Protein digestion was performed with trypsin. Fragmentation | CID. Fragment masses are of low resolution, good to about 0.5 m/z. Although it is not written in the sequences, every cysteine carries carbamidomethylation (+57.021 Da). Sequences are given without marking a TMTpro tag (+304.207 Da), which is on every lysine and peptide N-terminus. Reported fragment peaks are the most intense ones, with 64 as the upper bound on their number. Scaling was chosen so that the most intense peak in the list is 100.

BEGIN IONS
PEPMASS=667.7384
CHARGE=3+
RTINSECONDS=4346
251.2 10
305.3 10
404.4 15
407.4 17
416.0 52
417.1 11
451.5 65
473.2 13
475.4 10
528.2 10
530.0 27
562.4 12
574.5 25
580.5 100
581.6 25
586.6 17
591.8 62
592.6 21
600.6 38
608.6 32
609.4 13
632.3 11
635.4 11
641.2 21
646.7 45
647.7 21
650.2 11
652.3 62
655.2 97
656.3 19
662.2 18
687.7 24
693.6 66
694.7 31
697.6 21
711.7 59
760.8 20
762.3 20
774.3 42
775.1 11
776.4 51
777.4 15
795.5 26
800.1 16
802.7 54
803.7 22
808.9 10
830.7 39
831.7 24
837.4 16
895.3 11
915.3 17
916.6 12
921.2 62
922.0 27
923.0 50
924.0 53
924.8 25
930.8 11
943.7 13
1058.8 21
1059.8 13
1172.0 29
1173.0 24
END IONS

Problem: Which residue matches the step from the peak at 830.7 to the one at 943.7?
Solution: Subtraction gives 113.0, which matches the residue mass of leucine or isoleucine (L/I) (113.1).

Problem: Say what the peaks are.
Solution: {"y1": 451.5, "y2": 580.5, "y3": 693.6, "y4": 830.7, "y4^2": 416.0, "y5": 943.7, "y7^2": 600.6, "b1": 404.4, "b2": 475.4, "b3": 574.5, "b4": 687.7, "b5": 802.7, "b6": 930.8, "b7": 1058.8, "b7^2": 530.0, "b8": 1172.0, "b8^2": 586.6, "b9^2": 655.2, "b10^2": 711.7, "b11^2": 776.4, "y2-H2O": 562.4, "parent-H2O^3": 662.2, "y2 13C": 581.6, "y3 13C": 694.7, "b5 13C": 803.7, "y4 13C": 831.7, "b7 13C": 1059.8, "b8 13C": 1173.0}

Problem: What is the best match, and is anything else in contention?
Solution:
  VAVLDQQIHLEK [99%]

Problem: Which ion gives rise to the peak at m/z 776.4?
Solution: m/z 776.4 represents b11^2, namely the first 11 residues (VAVLDQQIHLE), charge 2+.

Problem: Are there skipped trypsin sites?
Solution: None.

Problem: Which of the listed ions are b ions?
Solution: b1, b2, b3, b4, b5, b6, b7, b8, b9, b10 and b11.